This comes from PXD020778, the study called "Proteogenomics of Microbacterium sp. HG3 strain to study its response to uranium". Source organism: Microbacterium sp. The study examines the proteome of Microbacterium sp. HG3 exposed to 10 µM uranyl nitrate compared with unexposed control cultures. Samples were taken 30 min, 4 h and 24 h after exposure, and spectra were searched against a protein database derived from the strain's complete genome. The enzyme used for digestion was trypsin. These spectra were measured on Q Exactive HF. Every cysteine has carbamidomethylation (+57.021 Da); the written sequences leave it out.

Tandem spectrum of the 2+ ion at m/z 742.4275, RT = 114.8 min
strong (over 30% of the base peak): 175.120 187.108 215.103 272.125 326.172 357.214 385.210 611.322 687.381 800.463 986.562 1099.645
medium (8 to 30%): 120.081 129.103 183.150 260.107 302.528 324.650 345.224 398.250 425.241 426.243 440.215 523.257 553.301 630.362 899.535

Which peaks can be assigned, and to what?
175.120	y1 +R
345.224	y3 +AV
630.362	y6 +AVD
687.381	y7 +G
800.463	y8 +L
899.535	y9 +V
986.562	y10 +S
1099.645	y11 +I
215.103	b2 +DV
272.125	b3 +G
385.210	b4 +L
187.108	a2
357.214	a4

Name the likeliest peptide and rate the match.
- DVGLISVLGAVDAVR	99%

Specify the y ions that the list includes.
y1, y3, y6, y7, y8, y9, y10 and y11.

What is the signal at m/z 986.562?
The annotation at m/z 986.562 is y10, which stands for the last 10 residues (SVLGAVDAVR), charge 1+.

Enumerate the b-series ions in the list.
b2, b3 and b4.